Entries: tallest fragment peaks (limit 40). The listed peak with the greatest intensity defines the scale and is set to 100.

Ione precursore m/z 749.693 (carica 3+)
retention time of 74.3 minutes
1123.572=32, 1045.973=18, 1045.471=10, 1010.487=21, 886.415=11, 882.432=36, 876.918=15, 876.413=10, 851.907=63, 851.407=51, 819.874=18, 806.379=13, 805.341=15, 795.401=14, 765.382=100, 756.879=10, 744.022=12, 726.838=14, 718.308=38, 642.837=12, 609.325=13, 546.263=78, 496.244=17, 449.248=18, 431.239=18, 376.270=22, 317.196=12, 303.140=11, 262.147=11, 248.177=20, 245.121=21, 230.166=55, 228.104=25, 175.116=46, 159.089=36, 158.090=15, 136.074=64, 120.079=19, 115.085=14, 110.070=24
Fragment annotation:
ion	m/z
y1	175.116
y2	262.147
y4	496.244
y5	609.325
y6	795.401
y7	882.432
y8	1010.487
y9	1123.572
y12(2+)	765.382
y14(2+)	851.407
b1	317.196
b2	431.239
b3	546.263
b5	718.308
b6	805.341
b11(2+)	726.838
b12(2+)	819.874
b13(2+)	876.413
y1-NH3	158.090
y2-NH3	245.121
p-NH3(3+)	744.022
immonium Y	136.074
immonium W	159.089
tag ion	230.166
y14(2+) isotope	851.907
b13(2+) isotope	876.918
Assignment: [+229.1629]-SNDGN[+0.9840]SYRLQSWLYASR
Estimated confidence: confident
Modified residues: a TMT 6/10/11-plex tag on the N-terminus and deamidation on N5
Explained intensity: 79%
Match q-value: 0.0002
Protein: NADH dehydrogenase [ubiquinone] 1 alpha subcomplex subunit 10, mitochondrial (Ndufa10, Q99LC3)
Observed mass: 2246.057 Da
Residues whose order the peaks leave open: G4-N5, Y7-R8, Y14-A15

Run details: The specimen is from Mus musculus. Experimental condition: run type: fraction series; material: striatum; mixed conditions: vehicle + L-dopa and sitagliptin + L-dopa; fraction: fraction 03. The protein sample was treated with trypsin for digestion. Precursors were fragmented using HCD; instrument: Orbitrap Exploris 240.